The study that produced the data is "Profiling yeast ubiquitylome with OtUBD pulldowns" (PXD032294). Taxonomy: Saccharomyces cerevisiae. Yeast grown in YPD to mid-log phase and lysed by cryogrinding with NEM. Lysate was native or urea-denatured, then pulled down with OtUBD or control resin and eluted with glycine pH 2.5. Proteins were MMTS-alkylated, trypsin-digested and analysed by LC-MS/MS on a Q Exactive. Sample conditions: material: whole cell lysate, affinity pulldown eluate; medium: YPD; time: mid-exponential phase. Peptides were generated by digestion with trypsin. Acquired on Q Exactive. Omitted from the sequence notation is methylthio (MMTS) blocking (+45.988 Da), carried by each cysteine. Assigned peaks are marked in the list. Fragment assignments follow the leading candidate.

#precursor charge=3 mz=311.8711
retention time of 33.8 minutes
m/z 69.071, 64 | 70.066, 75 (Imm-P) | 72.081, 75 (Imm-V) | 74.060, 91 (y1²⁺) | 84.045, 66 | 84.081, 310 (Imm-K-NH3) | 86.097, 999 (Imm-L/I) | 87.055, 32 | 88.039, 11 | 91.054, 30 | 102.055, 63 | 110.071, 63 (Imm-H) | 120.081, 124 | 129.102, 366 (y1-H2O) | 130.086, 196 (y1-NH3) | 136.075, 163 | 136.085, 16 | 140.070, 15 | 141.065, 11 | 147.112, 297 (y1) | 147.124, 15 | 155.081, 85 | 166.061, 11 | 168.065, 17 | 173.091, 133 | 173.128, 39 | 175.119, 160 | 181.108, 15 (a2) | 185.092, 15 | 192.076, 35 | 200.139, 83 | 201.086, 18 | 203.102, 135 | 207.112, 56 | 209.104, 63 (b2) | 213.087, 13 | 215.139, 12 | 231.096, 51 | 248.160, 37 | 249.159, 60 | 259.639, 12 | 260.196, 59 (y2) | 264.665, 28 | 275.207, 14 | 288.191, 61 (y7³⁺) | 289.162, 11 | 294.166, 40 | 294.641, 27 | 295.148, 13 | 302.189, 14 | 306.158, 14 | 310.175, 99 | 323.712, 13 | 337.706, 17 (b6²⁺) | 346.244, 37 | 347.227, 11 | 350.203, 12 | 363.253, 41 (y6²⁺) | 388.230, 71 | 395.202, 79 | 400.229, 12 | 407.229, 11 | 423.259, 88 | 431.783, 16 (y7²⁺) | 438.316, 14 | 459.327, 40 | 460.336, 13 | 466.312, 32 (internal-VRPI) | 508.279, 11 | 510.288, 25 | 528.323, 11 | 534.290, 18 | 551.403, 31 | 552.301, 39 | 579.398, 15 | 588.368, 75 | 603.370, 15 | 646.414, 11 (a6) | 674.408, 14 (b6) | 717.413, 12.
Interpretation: AHVRPIIK
Confidence: 90%
Formula: C43H76N14O9; Calculated monoisotopic mass: 932.5920 Da; Error: -0.5 ppm; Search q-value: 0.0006; Source protein: Resistance to glucose repression protein 1 (REG1, Q00816); Residues: 592-599; Order taken from the database: V3-I6